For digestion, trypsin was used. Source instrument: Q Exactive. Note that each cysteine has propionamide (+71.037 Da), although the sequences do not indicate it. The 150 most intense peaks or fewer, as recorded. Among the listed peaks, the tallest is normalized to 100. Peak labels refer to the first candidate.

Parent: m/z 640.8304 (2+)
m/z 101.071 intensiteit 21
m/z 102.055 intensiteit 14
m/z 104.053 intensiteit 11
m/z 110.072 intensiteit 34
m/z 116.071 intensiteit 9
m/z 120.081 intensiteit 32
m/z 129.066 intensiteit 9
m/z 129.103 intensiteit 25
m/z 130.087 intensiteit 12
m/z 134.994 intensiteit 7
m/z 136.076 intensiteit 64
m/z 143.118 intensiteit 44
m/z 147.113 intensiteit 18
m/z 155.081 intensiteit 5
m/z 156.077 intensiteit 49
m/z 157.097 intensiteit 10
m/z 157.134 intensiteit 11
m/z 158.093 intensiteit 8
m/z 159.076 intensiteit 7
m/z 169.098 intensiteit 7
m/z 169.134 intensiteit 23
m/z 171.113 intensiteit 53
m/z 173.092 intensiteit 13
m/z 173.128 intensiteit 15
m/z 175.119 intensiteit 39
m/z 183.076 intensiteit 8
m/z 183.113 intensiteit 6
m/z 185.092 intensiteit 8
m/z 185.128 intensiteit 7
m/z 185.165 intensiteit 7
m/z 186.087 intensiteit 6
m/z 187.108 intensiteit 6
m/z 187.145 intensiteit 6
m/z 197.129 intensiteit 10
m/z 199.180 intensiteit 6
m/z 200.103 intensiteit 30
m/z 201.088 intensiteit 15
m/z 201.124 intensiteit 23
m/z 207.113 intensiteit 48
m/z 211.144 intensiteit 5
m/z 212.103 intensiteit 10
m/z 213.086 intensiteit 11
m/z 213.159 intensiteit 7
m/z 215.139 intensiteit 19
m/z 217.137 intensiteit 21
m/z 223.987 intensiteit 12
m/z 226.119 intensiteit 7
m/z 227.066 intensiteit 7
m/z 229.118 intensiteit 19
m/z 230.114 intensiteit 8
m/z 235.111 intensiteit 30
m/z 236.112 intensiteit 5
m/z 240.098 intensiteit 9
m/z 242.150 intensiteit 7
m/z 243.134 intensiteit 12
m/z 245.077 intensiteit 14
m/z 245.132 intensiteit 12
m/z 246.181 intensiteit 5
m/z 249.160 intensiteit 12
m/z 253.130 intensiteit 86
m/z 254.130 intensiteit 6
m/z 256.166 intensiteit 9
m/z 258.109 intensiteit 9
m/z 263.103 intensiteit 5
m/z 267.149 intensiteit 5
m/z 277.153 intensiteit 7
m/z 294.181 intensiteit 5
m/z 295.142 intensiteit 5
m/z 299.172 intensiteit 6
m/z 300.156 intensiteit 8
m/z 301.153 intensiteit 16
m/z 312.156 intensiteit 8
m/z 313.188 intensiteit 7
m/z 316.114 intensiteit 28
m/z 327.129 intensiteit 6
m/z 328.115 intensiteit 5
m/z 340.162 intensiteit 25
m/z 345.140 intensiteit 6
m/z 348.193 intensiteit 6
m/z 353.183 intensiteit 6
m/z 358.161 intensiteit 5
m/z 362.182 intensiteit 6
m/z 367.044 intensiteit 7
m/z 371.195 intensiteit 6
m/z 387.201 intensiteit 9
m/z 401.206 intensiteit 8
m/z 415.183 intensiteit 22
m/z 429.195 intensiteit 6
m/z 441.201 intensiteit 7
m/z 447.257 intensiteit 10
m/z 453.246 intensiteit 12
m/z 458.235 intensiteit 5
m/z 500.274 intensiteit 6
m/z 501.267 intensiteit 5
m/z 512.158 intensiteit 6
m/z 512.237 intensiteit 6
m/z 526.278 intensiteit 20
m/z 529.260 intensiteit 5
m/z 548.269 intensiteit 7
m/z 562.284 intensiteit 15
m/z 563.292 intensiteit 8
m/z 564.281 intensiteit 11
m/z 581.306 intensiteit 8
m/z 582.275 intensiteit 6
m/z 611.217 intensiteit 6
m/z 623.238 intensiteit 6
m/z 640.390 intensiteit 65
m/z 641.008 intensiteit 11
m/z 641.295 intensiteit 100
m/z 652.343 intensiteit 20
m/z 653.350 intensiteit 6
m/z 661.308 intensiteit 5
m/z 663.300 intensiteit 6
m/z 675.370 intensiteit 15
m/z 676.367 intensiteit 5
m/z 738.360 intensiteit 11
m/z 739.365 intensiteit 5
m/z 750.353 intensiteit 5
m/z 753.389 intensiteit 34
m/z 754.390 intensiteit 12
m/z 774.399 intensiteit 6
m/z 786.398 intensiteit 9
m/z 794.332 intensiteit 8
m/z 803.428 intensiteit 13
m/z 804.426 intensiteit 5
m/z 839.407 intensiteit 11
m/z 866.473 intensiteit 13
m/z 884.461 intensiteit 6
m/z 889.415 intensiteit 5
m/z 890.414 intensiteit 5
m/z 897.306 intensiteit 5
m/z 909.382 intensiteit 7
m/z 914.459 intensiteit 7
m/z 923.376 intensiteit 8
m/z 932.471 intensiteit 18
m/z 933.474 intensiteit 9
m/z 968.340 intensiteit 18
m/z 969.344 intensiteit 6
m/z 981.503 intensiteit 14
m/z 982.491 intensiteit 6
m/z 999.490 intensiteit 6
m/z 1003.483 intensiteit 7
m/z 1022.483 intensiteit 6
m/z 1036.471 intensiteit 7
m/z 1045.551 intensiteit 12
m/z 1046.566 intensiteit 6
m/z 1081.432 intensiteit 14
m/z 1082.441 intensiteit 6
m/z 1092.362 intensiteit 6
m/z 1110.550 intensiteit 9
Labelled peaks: y1 +H at 156.077 | y2 +P at 253.130 | y3 +S at 340.162 | y4 +L at 453.246 | y5 +Q at 581.306 | y6 +A at 652.343 | y7 +T at 753.389 | y8 +I at 866.473 | y9 +D at 981.503 | y10 +E at 1110.550 | b2 +VA at 171.113 | b3 +E at 300.156 | b4 +D at 415.183 | y5-NH3 at 564.281 | a2 at 143.118 | TAQ internal at 301.153 | AQL internal at 313.188 | AED internal at 316.114 | EDI internal at 358.161 | DITA internal at 401.206 | imm(Q) at 101.071 | imm(E) at 102.055 | imm(H) at 110.072 | y6 iso1 at 653.350 | y7 iso1 at 754.390
Peptide matches: {"VAEDITAQLSPH": "99%"}
PTMs: none; Elemental formula: C55H89N15O20; Error: +4.2 ppm; Cleavages seen: 10 of 11; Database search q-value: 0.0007